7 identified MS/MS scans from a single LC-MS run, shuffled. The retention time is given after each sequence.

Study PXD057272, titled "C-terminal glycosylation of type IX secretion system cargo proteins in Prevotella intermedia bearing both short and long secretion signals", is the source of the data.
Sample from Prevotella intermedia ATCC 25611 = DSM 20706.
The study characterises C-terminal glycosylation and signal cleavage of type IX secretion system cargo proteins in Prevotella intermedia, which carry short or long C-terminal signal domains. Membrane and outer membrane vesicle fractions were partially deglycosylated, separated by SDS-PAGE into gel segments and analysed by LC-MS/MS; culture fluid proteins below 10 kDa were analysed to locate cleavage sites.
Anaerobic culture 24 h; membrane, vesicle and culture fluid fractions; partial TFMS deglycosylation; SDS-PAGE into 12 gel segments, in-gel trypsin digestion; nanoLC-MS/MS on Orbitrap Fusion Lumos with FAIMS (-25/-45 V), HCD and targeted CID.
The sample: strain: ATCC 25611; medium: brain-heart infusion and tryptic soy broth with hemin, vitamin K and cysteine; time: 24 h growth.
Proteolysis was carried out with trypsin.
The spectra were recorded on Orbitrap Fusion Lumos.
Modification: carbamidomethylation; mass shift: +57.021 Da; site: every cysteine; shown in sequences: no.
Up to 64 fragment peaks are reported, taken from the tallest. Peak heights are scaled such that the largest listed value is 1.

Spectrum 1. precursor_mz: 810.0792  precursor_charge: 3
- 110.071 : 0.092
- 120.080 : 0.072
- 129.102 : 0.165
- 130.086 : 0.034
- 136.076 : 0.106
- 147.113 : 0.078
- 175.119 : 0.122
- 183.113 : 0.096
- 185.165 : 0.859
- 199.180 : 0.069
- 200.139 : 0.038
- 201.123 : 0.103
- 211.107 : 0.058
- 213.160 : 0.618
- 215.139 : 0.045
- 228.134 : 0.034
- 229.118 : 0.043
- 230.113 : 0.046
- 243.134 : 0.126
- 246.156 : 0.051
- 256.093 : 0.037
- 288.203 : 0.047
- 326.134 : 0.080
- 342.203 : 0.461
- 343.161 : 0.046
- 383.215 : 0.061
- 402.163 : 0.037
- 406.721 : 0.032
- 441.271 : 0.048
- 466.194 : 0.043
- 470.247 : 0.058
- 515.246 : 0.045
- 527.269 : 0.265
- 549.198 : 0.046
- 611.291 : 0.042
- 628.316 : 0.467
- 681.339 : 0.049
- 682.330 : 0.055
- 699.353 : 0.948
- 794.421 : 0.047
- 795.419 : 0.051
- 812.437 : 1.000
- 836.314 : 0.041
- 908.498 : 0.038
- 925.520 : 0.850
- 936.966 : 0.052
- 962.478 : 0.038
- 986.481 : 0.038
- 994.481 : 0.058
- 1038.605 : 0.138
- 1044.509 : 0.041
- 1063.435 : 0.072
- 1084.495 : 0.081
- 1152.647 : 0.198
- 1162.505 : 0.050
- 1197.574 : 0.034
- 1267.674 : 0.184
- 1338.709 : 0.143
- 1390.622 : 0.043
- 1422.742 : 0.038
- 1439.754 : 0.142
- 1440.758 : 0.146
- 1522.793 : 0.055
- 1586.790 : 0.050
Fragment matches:
| m/z | ion |
|---|---|
| 175.119 | y1 |
| 246.156 | y2 |
| 383.215 | y3 |
| 470.247 | y4 |
| 527.269 | y5 |
| 628.316 | y6 |
| 699.353 | y7 |
| 812.437 | y8 |
| 406.721 | y8++ |
| 925.520 | y9 |
| 1038.605 | y10 |
| 1152.647 | y11 |
| 1267.674 | y12 |
| 1338.709 | y13 |
| 1439.754 | y14 |
| 1586.790 | y15 |
| 936.966 | y18++ |
| 994.481 | y19++ |
| 213.160 | b2 |
| 342.203 | b3 |
| 441.271 | b4 |
| 1390.622 | b13 |
| 611.291 | y6-NH3 |
| 681.339 | y7-H2O |
| 682.330 | y7-NH3 |
| 794.421 | y8-H2O |
| 908.498 | y9-NH3 |
| 1422.742 | y14-NH3 |
| 1522.793 | y15-CH4SO |
| 962.478 | y19-CH4SO++ |
| 185.165 | a2 |
| 200.139 | int NI-CO |
| 201.123 | int EV-CO |
| 211.107 | int EV-H2O |
| 215.139 | int IE-CO |
| 228.134 | int NI |
| 229.118 | int EV |
| 230.113 | int TQ |
| 243.134 | int IE |
| 343.161 | int DNI |
| 402.163 | int N(deam)GTQ |
| 110.071 | imm(H) |
| 1440.758 | y14 iso1 |
Matches:
- VIEVN(deam)GTQM(ox)TADNIIIATGSHAR (95%)
Eluted at 39.2 min

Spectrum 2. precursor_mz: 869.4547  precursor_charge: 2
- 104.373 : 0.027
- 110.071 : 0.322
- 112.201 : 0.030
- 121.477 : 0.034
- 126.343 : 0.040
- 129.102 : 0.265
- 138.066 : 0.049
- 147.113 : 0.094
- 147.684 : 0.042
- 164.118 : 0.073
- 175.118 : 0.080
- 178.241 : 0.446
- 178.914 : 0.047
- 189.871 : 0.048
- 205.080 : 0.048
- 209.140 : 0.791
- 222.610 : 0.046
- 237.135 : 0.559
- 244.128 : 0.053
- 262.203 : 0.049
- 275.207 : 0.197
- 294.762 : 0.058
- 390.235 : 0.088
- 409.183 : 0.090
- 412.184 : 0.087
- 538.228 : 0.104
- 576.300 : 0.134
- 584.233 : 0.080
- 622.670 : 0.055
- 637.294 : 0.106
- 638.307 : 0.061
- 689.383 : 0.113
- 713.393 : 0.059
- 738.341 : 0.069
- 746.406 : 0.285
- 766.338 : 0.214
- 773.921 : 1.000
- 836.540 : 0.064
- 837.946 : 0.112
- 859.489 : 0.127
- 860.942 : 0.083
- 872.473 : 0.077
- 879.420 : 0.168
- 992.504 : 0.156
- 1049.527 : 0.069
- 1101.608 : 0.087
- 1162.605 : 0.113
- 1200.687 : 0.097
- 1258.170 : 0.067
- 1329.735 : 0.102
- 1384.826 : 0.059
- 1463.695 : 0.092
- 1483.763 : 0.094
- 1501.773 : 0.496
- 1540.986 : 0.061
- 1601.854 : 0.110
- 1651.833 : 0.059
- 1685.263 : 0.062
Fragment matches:
| m/z | ion |
|---|---|
| 147.113 | y1 |
| 275.207 | y2 |
| 390.235 | y3 |
| 576.300 | y5 |
| 689.383 | y6 |
| 746.406 | y7 |
| 859.489 | y8 |
| 1101.608 | y10 |
| 1200.687 | y11 |
| 1329.735 | y12 |
| 1501.773 | y14 |
| 237.135 | b2 |
| 409.183 | b4 |
| 538.228 | b5 |
| 637.294 | b6 |
| 766.338 | b7 |
| 879.420 | b8 |
| 992.504 | b9 |
| 1049.527 | b10 |
| 1162.605 | b11 |
| 1463.695 | b14 |
| 129.102 | y1-H2O |
| 1483.763 | y14-H2O |
| 209.140 | a2 |
| 738.341 | a7 |
| 860.942 | parent-NH3++ |
| 244.128 | int DK |
| 110.071 | imm(H) |
Matches:
- HVGDEVELLGLGEDKK (99%)
Eluted at 35.0 min

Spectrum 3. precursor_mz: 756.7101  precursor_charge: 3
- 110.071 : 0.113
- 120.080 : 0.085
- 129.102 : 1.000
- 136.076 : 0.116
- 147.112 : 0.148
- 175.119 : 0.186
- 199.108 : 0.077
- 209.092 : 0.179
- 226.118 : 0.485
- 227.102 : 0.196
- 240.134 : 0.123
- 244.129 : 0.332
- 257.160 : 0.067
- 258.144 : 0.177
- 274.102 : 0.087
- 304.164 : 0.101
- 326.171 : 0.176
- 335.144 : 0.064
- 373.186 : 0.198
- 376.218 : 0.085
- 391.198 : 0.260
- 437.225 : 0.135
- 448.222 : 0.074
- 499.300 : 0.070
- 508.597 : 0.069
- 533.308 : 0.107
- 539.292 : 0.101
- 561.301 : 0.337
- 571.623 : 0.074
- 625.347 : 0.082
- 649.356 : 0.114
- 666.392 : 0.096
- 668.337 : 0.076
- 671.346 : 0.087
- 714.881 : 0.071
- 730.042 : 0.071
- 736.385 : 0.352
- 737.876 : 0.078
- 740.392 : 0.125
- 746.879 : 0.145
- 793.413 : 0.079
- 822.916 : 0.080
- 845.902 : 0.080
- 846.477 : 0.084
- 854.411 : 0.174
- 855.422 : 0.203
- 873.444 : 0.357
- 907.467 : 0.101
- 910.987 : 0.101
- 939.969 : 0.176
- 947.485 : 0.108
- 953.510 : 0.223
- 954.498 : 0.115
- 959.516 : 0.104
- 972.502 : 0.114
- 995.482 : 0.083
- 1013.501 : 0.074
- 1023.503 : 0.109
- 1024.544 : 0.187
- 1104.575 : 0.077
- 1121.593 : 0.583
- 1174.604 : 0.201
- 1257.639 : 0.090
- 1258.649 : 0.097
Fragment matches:
| m/z | ion |
|---|---|
| 147.112 | y1 |
| 376.218 | y3 |
| 649.356 | y6 |
| 736.385 | y7 |
| 873.444 | y8 |
| 437.225 | y8++ |
| 972.502 | y9 |
| 1174.604 | y11 |
| 854.411 | y16++ |
| 244.129 | b2 |
| 391.198 | b3 |
| 448.222 | b4 |
| 561.301 | b5 |
| 947.485 | b9 |
| 129.102 | y1-H2O |
| 257.160 | y2-H2O |
| 258.144 | y2-NH3 |
| 855.422 | y8-H2O |
| 954.498 | y9-H2O |
| 1257.639 | y12-CH4SO |
| 737.876 | y14-NH3++ |
| 845.902 | y16-NH3++ |
| 226.118 | b2-H2O |
| 227.102 | b2-NH3 |
| 373.186 | b3-H2O |
| 533.308 | a5 |
| 274.102 | int TDG |
| 110.071 | imm(H) |
| 120.080 | imm(F) |
| 1258.649 | y12-CH4SO iso1 |
Matches:
- DKFGITDGLM(ox)TTVHSTTATQK (99%)
Eluted at 33.1 min

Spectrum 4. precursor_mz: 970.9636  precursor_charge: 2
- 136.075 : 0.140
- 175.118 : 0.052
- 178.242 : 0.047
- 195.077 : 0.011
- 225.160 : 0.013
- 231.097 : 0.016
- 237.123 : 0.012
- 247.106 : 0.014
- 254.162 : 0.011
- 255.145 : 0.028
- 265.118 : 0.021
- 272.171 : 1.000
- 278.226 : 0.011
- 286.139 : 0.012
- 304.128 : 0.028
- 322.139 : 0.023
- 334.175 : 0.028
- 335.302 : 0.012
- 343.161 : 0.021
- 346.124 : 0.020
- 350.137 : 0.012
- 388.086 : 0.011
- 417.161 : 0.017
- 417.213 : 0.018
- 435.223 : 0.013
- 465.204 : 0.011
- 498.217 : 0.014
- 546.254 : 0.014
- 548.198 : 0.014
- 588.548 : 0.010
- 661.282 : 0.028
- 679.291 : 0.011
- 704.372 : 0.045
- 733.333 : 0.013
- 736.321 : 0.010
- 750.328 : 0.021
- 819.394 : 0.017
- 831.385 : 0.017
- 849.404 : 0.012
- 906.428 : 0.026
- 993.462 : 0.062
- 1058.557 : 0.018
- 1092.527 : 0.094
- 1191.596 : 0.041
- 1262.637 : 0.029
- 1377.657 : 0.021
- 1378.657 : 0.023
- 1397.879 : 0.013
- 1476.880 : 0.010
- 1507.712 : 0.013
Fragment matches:
| m/z | ion |
|---|---|
| 175.118 | y1 |
| 272.171 | y2 |
| 704.372 | y6 |
| 819.394 | y7 |
| 906.428 | y8 |
| 993.462 | y9 |
| 1092.527 | y10 |
| 1191.596 | y11 |
| 1262.637 | y12 |
| 1377.657 | y13 |
| 334.175 | b3 |
| 435.223 | b4 |
| 679.291 | b6 |
| 750.328 | b7 |
| 254.162 | y2-H2O |
| 255.145 | y2-NH3 |
| 417.213 | b4-H2O |
| 546.254 | b5-H2O |
| 661.282 | b6-H2O |
| 831.385 | b8-H2O |
| 231.097 | int TE |
| 237.123 | int YT-CO |
| 247.106 | int YT-H2O |
| 265.118 | int YT |
| 286.139 | int DAV |
| 304.128 | int GYT-H2O |
| 322.139 | int GYT |
| 346.124 | int TED |
| 417.161 | int TEDA |
| 136.075 | imm(Y) |
| 1378.657 | y13 iso1 |
Matches:
- LGYTEDAVVSSDFLGDPR (99%)
Eluted at 46.5 min

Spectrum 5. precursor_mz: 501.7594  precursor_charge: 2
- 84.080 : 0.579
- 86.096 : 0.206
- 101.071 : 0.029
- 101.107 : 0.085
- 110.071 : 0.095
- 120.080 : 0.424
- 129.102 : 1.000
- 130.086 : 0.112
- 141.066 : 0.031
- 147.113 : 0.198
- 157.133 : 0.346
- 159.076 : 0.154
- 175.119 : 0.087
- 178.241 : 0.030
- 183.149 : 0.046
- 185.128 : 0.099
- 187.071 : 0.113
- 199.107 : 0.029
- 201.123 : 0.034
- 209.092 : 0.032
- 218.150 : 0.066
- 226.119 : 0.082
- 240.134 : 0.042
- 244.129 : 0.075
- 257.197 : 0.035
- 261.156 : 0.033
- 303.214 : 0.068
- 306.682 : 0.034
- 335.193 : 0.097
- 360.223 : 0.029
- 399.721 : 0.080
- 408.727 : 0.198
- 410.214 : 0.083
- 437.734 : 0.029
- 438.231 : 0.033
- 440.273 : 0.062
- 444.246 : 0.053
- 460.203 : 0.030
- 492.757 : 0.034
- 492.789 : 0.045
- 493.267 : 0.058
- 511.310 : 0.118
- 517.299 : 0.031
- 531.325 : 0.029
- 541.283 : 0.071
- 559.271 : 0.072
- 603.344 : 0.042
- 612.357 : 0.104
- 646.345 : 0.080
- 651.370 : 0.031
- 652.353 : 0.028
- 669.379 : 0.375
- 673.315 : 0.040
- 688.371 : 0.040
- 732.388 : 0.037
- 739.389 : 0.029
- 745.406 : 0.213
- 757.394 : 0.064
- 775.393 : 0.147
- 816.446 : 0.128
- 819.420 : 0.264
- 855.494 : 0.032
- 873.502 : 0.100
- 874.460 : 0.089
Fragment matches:
| m/z | ion |
|---|---|
| 147.113 | y1 |
| 303.214 | y2 |
| 440.273 | y3 |
| 511.310 | y4 |
| 612.357 | y5 |
| 306.682 | y5++ |
| 669.379 | y6 |
| 335.193 | y6++ |
| 816.446 | y7 |
| 408.727 | y7++ |
| 444.246 | y8++ |
| 187.071 | b2 |
| 129.102 | y1-H2O |
| 130.086 | y1-NH3 |
| 651.370 | y6-H2O |
| 652.353 | y6-NH3 |
| 399.721 | y7-H2O++ |
| 159.076 | a2 |
| 492.757 | parent-H2O++ |
| 84.080 | imm(K-NH3) |
| 101.107 | imm(K) |
| 110.071 | imm(H) |
| 120.080 | imm(F) |
Matches:
- DAFGTAHRK (99%)
Eluted at 18.0 min

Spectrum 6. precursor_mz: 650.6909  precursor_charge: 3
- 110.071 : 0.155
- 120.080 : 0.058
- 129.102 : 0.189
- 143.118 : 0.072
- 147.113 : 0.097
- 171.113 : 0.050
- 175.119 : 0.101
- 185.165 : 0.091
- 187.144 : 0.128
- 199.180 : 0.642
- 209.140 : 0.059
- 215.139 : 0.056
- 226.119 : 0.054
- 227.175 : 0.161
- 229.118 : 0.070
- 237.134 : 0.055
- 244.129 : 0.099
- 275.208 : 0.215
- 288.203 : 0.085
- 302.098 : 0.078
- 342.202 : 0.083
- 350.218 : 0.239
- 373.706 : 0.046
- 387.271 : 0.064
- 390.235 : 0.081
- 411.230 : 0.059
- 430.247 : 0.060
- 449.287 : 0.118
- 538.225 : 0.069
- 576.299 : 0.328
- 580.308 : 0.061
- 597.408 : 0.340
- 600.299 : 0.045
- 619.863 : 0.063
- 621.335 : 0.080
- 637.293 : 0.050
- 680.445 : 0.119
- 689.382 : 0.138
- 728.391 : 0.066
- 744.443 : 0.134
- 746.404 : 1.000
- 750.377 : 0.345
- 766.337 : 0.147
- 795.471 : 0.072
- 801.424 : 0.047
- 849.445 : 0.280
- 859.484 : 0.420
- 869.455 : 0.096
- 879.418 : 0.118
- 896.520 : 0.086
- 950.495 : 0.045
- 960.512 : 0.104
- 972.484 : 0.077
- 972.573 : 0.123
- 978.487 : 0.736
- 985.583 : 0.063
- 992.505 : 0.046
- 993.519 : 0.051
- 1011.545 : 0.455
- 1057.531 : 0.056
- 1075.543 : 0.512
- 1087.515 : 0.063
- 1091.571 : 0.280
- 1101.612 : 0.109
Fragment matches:
| m/z | ion |
|---|---|
| 147.113 | y1 |
| 275.208 | y2 |
| 390.235 | y3 |
| 576.299 | y5 |
| 689.382 | y6 |
| 746.404 | y7 |
| 373.706 | y7++ |
| 859.484 | y8 |
| 430.247 | y8++ |
| 972.573 | y9 |
| 1101.612 | y10 |
| 869.455 | y16++ |
| 350.218 | b3 |
| 449.287 | b4 |
| 621.335 | b6 |
| 750.377 | b7 |
| 849.445 | b8 |
| 978.487 | b9 |
| 1091.571 | b10 |
| 129.102 | y1-H2O |
| 728.391 | y7-H2O |
| 185.165 | a2 |
| 950.495 | a9 |
| 143.118 | int LG-CO |
| 171.113 | int LG |
| 199.180 | int LL-CO |
| 209.140 | int HV-CO |
| 227.175 | int LL |
| 229.118 | int EV |
| 237.134 | int HV |
| 244.129 | int DK |
| 302.098 | int GDE |
| 342.202 | int VEL |
| 110.071 | imm(H) |
Matches:
- VIHVGDEVELLGLGEDKK (99%)
Eluted at 39.7 min

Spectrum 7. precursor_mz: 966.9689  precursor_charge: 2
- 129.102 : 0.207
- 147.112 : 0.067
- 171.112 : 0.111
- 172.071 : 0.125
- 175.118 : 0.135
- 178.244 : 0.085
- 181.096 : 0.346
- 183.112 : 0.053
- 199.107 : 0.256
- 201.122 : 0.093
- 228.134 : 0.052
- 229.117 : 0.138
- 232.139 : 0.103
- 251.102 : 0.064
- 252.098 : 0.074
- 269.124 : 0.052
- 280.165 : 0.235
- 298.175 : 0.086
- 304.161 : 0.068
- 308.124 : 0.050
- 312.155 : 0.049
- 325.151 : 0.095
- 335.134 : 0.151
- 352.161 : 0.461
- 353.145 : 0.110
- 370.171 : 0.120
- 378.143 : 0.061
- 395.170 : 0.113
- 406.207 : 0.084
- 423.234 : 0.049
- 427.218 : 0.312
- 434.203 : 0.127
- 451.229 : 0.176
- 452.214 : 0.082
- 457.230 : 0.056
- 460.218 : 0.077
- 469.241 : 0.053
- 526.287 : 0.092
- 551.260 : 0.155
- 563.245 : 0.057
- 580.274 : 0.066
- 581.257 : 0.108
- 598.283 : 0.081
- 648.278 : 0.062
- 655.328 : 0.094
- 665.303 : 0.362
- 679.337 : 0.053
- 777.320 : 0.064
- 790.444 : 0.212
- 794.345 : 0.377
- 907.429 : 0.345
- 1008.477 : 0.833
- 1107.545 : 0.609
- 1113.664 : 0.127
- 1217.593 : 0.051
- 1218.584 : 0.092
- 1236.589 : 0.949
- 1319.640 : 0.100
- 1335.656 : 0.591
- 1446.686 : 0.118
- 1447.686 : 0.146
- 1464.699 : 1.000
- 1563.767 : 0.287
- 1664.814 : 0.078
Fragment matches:
| m/z | ion |
|---|---|
| 175.118 | y1 |
| 232.139 | y2 |
| 395.170 | y3 |
| 551.260 | y5 |
| 665.303 | y6 |
| 794.345 | y7 |
| 907.429 | y8 |
| 1008.477 | y9 |
| 1107.545 | y10 |
| 1236.589 | y11 |
| 1335.656 | y12 |
| 1464.699 | y13 |
| 1563.767 | y14 |
| 1664.814 | y15 |
| 172.071 | b2 |
| 269.124 | b3 |
| 370.171 | b4 |
| 469.241 | b5 |
| 598.283 | b6 |
| 378.143 | y3-NH3 |
| 648.278 | y6-NH3 |
| 777.320 | y7-NH3 |
| 1218.584 | y11-H2O |
| 1446.686 | y13-H2O |
| 252.098 | b3-NH3 |
| 352.161 | b4-H2O |
| 353.145 | b4-NH3 |
| 451.229 | b5-H2O |
| 452.214 | b5-NH3 |
| 580.274 | b6-H2O |
| 581.257 | b6-NH3 |
| 679.337 | b7-H2O |
| 171.112 | int PT-CO |
| 181.096 | int PT-H2O |
| 183.112 | int TV-H2O |
| 199.107 | int PT |
| 201.122 | int TV |
| 229.117 | int VE |
| 280.165 | int PTV-H2O |
| 298.175 | int PTV |
| 427.218 | int PTVE |
| 457.230 | int VEVE |
| 526.287 | int PTVEV |
| 655.328 | int PTVEVE |
| 1447.686 | y13-H2O iso1 |
Matches:
- GNPTVEVEVTLENGVM(diox)GR (90%)
Eluted at 44.7 min